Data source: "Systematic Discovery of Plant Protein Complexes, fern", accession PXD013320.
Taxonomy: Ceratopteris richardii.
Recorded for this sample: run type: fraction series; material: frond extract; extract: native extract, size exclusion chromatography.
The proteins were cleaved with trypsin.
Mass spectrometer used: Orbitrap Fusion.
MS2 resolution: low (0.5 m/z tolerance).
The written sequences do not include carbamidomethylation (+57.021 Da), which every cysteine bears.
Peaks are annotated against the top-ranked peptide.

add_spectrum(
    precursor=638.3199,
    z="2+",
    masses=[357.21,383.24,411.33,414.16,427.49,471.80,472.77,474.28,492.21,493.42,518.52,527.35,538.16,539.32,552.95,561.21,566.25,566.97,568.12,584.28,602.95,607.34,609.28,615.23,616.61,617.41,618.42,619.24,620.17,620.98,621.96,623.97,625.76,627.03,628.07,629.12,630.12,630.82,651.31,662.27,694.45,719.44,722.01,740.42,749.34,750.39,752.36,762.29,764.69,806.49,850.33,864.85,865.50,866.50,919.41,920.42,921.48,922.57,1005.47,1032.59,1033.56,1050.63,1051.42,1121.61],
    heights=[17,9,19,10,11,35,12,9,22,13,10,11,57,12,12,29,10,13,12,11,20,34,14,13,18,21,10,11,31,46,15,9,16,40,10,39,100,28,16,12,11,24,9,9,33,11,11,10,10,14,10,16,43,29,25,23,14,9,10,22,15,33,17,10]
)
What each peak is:
  749.34 y6
  919.41 y8 +GI
  1032.59 y9 +L
  357.21 b3 +NEL
  414.16 b4 +G
  527.35 b5 +I
  629.12 prec-H2O++
  630.12 prec-NH3++
  750.39 y6 isotope
  1033.56 y9 isotope
Proposed sequence: NELGIDWSSVR (prob. 90%)
Precursor mass error: -0.2 ppm
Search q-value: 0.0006
Organism: Ceratopteris richardii
Precursor neutral mass: 1274.625 Da